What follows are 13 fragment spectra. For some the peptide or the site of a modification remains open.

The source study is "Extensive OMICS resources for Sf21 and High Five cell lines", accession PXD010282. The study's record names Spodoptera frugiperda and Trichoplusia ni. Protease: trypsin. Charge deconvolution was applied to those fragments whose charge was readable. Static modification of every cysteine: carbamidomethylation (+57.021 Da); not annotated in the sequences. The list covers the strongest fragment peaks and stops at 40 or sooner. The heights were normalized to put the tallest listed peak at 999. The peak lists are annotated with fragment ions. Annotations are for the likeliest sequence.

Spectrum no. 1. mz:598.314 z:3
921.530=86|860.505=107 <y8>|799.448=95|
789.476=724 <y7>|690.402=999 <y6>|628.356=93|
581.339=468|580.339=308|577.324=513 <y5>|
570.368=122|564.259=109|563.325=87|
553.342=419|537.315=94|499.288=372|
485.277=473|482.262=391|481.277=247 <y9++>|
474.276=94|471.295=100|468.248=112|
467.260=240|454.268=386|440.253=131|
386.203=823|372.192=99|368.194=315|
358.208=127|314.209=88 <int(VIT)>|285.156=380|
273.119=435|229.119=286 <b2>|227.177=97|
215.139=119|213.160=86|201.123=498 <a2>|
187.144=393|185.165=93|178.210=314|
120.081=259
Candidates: {"VETIDTDGTAVITESLK via the M+1 peak": "fairly confident, 90%"}

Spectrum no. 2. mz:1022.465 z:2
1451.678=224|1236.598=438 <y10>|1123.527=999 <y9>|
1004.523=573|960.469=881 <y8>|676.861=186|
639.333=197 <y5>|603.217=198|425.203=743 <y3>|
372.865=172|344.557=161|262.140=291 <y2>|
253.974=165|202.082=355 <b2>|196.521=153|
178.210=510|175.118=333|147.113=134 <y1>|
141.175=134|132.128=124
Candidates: {"NSSSDTGSALYGYTTIYDK via the M+1 peak": "confident, 99%"}

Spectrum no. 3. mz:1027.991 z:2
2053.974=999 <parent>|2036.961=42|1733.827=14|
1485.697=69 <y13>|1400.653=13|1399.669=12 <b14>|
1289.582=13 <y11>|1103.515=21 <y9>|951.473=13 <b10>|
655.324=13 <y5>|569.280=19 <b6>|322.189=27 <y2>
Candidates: {"GGPSNRPVGEGYVEFGEFR via the M+1 peak": "fairly confident, 90%"}

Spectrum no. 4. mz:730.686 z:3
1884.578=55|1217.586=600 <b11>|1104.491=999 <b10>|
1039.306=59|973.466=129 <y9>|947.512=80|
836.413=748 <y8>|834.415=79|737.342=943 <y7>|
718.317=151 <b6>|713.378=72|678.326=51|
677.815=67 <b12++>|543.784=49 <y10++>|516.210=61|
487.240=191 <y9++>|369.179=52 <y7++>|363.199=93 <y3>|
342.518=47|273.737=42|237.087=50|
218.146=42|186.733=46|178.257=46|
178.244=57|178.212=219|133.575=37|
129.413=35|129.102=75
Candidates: {"DFSRPN[Deamidated]SALDIHVSTADTSR": "fairly confident, 85%"}

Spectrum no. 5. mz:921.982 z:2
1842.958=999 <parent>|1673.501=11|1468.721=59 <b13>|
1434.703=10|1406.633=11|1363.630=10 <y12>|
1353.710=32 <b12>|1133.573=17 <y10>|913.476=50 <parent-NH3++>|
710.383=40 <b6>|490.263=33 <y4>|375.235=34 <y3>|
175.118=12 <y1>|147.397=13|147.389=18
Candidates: {"PILRDDQISSLDDISR": "fairly confident, 90%"}

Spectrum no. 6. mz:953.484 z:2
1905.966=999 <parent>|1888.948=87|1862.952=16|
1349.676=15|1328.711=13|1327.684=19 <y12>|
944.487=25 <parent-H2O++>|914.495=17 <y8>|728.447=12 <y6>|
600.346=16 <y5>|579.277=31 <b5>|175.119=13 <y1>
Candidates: {"LTNLDNLGEGEKPQLSR plus a sodium ion in place of a proton (+21.982 Da), site not determined": "tentative, 40%"}

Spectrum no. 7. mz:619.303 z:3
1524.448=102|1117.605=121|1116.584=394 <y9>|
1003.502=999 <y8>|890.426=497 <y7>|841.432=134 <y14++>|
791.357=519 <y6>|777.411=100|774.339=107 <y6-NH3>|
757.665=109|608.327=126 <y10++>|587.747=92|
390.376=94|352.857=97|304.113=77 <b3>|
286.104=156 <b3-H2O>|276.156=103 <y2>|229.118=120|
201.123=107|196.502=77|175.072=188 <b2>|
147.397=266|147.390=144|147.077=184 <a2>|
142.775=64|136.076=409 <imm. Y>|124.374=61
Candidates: {"SSESSYVILVN[Deamidated]REDEK": "fairly confident, 90%"}

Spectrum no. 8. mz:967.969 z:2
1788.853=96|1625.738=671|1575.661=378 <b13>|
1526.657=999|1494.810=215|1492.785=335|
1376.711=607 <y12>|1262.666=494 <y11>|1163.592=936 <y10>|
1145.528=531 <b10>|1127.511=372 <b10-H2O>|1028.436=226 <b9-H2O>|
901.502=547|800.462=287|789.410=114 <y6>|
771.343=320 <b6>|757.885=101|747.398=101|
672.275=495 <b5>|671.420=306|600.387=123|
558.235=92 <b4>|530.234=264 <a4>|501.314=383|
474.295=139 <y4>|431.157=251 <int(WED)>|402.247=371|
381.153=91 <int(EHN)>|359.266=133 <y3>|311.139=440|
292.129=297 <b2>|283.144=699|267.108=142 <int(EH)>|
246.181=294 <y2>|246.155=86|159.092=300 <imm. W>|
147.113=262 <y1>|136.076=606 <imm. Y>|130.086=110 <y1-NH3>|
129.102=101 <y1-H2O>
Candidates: {"YQEHNVSTSVWEDLVK via the M+1 peak": "confident, 99%"}

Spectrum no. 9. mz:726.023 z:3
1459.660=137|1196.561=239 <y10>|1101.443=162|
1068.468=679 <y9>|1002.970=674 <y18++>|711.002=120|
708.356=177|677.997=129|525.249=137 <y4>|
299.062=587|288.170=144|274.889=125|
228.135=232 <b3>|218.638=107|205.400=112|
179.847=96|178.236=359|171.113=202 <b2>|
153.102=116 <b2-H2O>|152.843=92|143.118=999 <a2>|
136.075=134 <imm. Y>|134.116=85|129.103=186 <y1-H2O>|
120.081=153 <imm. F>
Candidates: {"AVGAAEFAYVKGEEDIFCAK via the M+1 peak": "fairly confident, 90%"}

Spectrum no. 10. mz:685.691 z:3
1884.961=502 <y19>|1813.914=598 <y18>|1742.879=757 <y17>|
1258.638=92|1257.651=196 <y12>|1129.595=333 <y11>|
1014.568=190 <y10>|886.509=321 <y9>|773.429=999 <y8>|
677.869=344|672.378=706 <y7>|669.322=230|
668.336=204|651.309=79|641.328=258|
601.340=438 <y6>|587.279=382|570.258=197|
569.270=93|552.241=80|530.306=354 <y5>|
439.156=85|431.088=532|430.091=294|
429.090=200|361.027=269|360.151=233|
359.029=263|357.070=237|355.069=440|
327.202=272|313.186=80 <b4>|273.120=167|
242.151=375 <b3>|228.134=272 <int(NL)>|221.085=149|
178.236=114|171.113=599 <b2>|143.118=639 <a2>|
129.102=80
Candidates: {"AVAAGN[Deamidated]ANKQDQLTAAANLGR": "tentative, 50%", "AVAAGNAN[Deamidated]KQDQLTAAANLGR": "tentative, 40%", "AVAAGNANKQ[Deamidated]DQLTAAANLGR": "doubtful, 5%"}
Localization is not certain.

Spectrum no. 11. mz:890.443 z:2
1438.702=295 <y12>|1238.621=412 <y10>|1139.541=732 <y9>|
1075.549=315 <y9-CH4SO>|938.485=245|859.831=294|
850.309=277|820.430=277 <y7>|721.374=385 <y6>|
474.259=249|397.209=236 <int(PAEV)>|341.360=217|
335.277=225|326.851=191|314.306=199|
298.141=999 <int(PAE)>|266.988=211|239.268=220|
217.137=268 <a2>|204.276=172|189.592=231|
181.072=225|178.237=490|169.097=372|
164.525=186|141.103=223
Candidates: {"MLPAEVTW[Dioxidation]VNTM[Oxidation]LAR": "tentative, 40%"}

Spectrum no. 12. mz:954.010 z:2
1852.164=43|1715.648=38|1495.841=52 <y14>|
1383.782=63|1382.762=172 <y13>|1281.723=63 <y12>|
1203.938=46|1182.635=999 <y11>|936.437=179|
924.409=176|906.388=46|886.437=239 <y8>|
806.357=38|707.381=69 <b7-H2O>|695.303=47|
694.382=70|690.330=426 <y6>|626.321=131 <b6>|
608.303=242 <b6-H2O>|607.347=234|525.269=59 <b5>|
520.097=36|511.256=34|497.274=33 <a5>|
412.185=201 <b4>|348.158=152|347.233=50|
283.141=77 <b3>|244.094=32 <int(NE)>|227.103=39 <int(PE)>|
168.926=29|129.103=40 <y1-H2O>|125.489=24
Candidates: {"PANELTVPAKPVPEETSK": "fairly confident, 90%"}

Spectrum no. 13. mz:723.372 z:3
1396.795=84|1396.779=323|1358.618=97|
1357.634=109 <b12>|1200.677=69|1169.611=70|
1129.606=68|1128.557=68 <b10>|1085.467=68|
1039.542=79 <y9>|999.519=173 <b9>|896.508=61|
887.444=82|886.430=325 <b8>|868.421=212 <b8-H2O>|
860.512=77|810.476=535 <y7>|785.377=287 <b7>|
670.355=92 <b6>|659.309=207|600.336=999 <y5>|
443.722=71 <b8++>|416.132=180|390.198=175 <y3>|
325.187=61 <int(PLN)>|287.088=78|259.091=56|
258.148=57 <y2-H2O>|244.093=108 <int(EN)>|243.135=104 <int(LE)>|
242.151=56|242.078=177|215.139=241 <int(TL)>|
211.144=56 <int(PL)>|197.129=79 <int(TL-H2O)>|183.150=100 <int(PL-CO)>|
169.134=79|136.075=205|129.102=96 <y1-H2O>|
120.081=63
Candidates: {"SREPSLDTLENDPLPLNEK via the M+1 peak": "fairly confident, 90%"}